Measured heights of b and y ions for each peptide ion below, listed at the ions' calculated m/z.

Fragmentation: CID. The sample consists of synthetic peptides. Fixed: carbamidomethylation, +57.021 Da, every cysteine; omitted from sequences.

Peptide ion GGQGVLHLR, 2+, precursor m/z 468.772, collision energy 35
175.12 11 y1
243.11 9 b3
269.68 3 y4 2+
288.20 26 y2
300.13 9 b4
319.21 1 y5 2+
325.17 4 b7 2+
347.72 14 y6 2+
381.72 24 b8 2+
399.20 12 b5
411.75 14 y7 2+
425.26 55 y3
440.26 13 y8 2+
512.28 6 b6
538.35 100 y4
637.41 17 y5
649.34 18 b7
694.44 62 y6
762.43 16 b8
822.49 1 y7

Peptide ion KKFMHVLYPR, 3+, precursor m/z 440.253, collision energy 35
129.10 7 b2 2+
175.12 7 y1
257.20 1 b2
272.17 9 y2
324.20 9 y5 2+
336.69 19 b5 2+
386.22 55 b6 2+
392.73 18 y6 2+
404.27 1 b3
435.24 32 y3
458.25 5 y7 2+
524.29 7 b8 2+
531.78 48 y8 2+
535.31 2 b4
548.32 100 y4
572.82 4 b9 2+
595.83 77 y9 2+
647.39 29 y5
672.36 12 b5
784.45 3 y6
915.49 2 y7
1062.56 1 y8

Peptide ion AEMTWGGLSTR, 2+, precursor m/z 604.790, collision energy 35
201.09 10 b2
276.17 8 y2
332.13 8 b3
363.20 31 y3
388.71 6 y7 2+
433.18 20 b4
439.23 2 y8 2+
476.28 9 y4
504.75 52 y9 2+
533.30 32 y5
569.27 4 y10 2+
590.33 100 y6
619.25 17 b5
676.28 9 b6
733.30 3 b7
776.40 67 y7
846.38 19 b8
877.45 43 y8
933.41 7 b9
1008.49 26 y9
1034.46 1 b10

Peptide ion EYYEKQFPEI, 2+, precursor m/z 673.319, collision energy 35
261.14 2 y2
293.11 13 b2
358.20 100 y3
456.18 2 b3
505.27 22 y4
527.27 21 y8 2+
543.25 4 b8 2+
585.22 6 b4
607.77 25 b9 2+
608.80 2 y9 2+
633.32 4 y5
713.31 2 b5
761.42 29 y6
841.37 8 b6
890.46 18 y7
988.44 59 b7
1053.53 19 y8
1085.49 1 b8
1214.54 2 b9

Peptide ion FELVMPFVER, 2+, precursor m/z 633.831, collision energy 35
277.12 30 b2
304.16 2 y2
324.18 1 y5 2+
390.20 34 b3
403.23 1 y3
489.27 35 b4
495.78 8 y8 2+
550.30 2 y4
620.31 24 b5
647.35 85 y5
778.39 100 y6
877.46 43 y7
963.50 3 b8
990.54 49 y8
1092.54 1 b9